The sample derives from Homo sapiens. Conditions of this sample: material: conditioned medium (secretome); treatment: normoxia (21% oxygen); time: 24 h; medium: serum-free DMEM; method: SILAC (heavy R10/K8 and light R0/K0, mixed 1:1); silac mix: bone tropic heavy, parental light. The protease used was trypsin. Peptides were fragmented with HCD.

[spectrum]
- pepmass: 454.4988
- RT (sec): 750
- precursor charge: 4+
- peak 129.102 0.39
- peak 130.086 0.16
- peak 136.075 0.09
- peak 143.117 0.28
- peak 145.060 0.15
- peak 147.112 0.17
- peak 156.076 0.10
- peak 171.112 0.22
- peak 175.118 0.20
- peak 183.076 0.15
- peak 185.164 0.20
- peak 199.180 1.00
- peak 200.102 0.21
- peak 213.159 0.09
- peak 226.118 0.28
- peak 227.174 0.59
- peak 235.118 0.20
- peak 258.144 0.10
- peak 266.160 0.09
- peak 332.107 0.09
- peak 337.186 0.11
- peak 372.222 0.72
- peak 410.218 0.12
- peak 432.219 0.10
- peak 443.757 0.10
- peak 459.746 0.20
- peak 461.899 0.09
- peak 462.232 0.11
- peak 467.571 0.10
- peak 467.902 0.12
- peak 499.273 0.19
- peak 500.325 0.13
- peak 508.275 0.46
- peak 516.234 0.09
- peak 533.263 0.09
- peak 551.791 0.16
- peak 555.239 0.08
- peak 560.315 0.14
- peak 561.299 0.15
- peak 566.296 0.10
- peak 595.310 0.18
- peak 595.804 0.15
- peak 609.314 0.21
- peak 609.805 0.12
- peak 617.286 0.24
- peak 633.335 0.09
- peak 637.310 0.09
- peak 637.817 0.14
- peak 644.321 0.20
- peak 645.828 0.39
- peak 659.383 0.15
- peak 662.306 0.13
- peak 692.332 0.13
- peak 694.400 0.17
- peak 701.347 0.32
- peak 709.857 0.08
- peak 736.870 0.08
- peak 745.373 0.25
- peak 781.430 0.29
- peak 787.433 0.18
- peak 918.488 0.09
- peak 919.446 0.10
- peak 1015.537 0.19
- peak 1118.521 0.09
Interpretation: LLVAQTSSPHSGHKPQK [99%]
Bonds covered: 12 of 16
Protein match: Cadherin-4 (CDH4, P55283)
Residues: 119-135
Organism: Homo sapiens
Residues the ladder does not order: G12-K14, P15-Q16
Fragment ions: 129.10 [y(1)-18]; 130.09 [y(1)-17]; 143.12 [int(VA-28)]; 145.06 [int(SG)]; 147.11 [y(1)]; 171.11 [int(VA)]; 185.16 [int(LV-28)]; 199.18 [a(2)]; 200.10 [int(AQ)]; 213.16 [int(LV)]; 226.12 [int(PQ)]; 227.17 [b(2)]; 235.12 [int(PH)]; 258.14 [y(2)-17]; 266.16 [int(HK)]; 372.22 [y(3)]; 459.75 [y(8)^2+]; 499.27 [y(9)-18^2+]; 508.28 [y(9)^2+]; 551.79 [y(10)^2+]; 561.30 [b(11)^2+]; 595.31 [y(11)^2+]; 637.31 [y(12)-17^2+]; 644.32 [int(PHSGHK)]; 645.83 [y(12)^2+]; 694.40 [y(6)]; 701.35 [y(13)-17^2+]; 709.86 [y(13)^2+]; 736.87 [y(14)-17^2+]; 745.37 [y(14)^2+]; 781.43 [y(7)]; 918.49 [y(8)]; 1015.54 [y(9)]